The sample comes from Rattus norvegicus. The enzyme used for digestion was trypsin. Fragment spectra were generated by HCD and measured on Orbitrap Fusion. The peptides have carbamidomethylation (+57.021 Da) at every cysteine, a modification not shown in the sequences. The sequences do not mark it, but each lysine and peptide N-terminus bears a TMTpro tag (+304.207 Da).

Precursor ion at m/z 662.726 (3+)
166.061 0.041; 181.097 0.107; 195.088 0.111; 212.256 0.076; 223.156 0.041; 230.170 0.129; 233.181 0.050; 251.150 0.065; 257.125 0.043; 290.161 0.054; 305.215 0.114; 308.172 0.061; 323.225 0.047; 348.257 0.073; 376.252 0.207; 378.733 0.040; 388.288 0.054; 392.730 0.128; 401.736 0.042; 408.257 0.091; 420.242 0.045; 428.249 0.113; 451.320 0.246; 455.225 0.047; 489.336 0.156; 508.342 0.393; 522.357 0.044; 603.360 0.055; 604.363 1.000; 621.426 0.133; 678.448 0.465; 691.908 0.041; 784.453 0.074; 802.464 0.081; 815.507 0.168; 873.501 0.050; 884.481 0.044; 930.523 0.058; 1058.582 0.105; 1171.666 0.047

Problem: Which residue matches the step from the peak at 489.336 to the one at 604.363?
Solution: It works out to 115.027, which fits aspartate (D) (residue mass 115.027).

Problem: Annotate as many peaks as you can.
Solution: 451.320 -> y1 +K | 508.342 -> y2 +G | 621.426 -> y3 +L | 678.448 -> y4 +G | 815.507 -> y5 +H | 408.257 -> y5++ | 691.908 -> y11++ | 376.252 -> b1 +A | 489.336 -> b2 +L | 604.363 -> b3 +D | 802.464 -> b5 +PT | 873.501 -> b6 +A | 930.523 -> b7 +G | 1058.582 -> b8 +Q | 1171.666 -> b9 +L | 784.453 -> b5-H2O | 348.257 -> a1 | 195.088 -> internal HG | 223.156 -> internal LH-CO | 251.150 -> internal LH | 257.125 -> internal AGQ | 308.172 -> internal LHG | 455.225 -> internal PTAGQ | 305.215 -> tag ion

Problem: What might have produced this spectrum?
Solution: ALDPTAGQLHGLGK
How sure: 99%

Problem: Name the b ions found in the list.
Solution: b1, b2, b3, b5, b6, b7, b8 and b9.